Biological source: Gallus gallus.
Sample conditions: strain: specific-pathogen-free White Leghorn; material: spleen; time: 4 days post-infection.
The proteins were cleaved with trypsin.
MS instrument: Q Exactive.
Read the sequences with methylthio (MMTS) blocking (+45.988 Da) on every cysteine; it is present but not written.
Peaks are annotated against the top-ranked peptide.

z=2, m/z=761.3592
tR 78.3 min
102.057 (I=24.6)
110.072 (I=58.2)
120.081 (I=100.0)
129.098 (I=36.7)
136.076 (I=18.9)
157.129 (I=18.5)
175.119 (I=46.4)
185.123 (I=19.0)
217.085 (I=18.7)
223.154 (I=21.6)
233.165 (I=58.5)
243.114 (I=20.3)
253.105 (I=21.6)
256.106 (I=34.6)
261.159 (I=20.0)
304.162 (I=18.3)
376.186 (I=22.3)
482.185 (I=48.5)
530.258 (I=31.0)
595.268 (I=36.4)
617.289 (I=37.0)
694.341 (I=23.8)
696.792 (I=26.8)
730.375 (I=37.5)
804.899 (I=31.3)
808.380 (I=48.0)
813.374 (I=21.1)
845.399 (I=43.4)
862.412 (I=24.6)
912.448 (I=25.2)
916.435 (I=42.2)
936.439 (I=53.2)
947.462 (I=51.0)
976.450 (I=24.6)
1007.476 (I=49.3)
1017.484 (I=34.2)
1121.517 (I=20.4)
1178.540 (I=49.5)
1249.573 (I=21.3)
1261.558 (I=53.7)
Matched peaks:
120.081  Imm-F
233.165  a2
1261.558  y11
175.119  y1
845.399  y7
916.435  y8
730.375  y6
617.289  y5
1017.484  y9
530.258  y4
376.186  b3
261.159  b2
304.162  y2
Match: FLDETADLSPEER
Est. probability: 99%
Formula: C65H100N16O26
Monoisotopic mass: 1520.6995 Da
Precursor error: +2.9 ppm
Precursor neutral mass: 1520.704 Da
Residues whose order the peaks leave open: F1-L2, P10-E11